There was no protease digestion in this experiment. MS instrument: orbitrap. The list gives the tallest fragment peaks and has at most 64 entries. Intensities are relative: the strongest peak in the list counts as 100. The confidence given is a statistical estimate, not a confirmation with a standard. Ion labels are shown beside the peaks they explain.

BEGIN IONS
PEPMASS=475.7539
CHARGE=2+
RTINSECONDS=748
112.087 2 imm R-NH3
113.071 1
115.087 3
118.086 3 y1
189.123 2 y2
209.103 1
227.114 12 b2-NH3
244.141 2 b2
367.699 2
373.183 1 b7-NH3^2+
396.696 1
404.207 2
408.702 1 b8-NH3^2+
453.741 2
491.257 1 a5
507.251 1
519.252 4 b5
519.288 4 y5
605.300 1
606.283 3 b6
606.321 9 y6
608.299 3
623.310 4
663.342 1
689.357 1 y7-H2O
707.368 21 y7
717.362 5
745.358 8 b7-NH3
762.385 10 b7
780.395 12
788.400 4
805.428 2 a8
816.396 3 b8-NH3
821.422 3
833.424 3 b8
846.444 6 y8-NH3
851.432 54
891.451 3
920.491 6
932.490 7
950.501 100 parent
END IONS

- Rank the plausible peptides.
  SRTSSSRAV (confidence 99%)